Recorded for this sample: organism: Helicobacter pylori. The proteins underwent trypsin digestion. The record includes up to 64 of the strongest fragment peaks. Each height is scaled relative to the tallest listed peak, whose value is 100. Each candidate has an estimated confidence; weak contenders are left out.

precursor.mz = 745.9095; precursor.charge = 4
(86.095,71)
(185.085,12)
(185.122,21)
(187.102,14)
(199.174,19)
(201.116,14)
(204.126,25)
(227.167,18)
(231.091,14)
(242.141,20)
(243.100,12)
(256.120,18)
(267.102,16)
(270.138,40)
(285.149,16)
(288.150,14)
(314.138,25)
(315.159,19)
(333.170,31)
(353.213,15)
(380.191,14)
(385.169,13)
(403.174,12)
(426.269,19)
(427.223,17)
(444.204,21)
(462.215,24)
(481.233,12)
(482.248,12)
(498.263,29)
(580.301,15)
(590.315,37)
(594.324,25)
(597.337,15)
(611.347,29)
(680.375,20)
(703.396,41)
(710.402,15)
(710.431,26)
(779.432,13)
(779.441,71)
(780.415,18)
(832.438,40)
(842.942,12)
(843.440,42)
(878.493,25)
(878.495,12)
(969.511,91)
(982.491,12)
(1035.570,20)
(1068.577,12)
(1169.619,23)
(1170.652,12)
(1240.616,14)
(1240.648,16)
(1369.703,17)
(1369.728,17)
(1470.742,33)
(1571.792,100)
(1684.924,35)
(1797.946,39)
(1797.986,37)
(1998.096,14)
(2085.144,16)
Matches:
1. IALQNAVSVSSLLLTTEATVHEIKEE[+57.0215]K | toss-up, 45%
2. IALQNAVSVSSLLLTTEATVHEIKE[+57.0215]EK | long shot, 15%
3. IALQNAVSVSSLLLTTEATVHEIKEEK[+57.0215] | long shot, 10%
4. another sequence or form | long shot, 30%
Fragment matches (best match):
86.095 imm L/I
333.170 y2
380.191 int(HEI)
426.269 b4
444.204 y3-H2O
462.215 y3
590.315 y4
594.324 b6-NH3
611.347 b6
703.396 y5
710.431 b7
779.441 b8-H2O
780.415 b8-NH3
832.438 y6
842.942 y14^2
878.495 b9-H2O
969.511 y7
1068.577 y8
1169.619 y9
1240.648 y10
1369.703 y11
1470.742 y12
1571.792 y13
1797.946 y15
1998.096 y17
2085.144 y18